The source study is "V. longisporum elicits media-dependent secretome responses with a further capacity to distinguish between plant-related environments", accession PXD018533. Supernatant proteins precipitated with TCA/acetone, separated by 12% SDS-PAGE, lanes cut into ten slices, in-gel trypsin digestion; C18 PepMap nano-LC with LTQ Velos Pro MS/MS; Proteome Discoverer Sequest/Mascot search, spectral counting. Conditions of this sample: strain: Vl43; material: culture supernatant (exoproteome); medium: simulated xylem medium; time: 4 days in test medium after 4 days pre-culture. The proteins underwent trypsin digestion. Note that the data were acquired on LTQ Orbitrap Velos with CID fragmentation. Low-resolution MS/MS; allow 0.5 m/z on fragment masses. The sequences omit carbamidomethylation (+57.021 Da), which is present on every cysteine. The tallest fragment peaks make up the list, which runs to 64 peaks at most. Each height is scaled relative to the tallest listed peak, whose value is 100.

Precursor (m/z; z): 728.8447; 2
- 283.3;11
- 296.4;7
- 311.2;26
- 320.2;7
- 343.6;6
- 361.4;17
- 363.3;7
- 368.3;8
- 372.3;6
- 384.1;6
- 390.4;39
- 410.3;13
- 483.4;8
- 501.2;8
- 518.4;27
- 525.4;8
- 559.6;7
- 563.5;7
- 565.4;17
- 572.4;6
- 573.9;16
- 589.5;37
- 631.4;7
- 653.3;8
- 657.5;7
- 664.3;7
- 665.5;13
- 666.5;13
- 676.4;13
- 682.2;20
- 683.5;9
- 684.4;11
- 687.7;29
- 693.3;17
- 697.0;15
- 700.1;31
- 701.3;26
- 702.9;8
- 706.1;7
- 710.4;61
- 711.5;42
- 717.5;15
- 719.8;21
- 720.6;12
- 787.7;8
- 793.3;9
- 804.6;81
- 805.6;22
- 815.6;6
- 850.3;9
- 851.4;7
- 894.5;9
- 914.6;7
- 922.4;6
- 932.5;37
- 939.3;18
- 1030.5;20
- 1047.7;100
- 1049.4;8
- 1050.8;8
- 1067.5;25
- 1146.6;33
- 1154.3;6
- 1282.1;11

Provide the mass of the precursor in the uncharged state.
A neutral mass of 1455.675 Da follows from (m/z − 1.00728) × 2.

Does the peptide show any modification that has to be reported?
No.

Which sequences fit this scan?
FYVDQSQAQSQR
Assignment confidence: very high, 99%

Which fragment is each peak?
390.4,y3
518.4,y4
589.5,y5
717.5,y6
804.6,y7
932.5,y8
1047.7,y9
1146.6,y10
573.9,y10^2+
311.2,b2
410.3,b3
525.4,b4
653.3,b5
939.3,b8
1067.5,b9
372.3,y3-18
572.4,y5-17
914.6,y8-18
1030.5,y9-17
850.3,b7-18
922.4,b8-17
283.3,a2
719.8,precursor-18^2+
805.6,y7 isotope

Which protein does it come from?
Lysine-specific metallo-endopeptidase domain-containing protein (BN1708_002931, A0A0G4L3W5), residues 37 to 48 (shared; other genes: 1).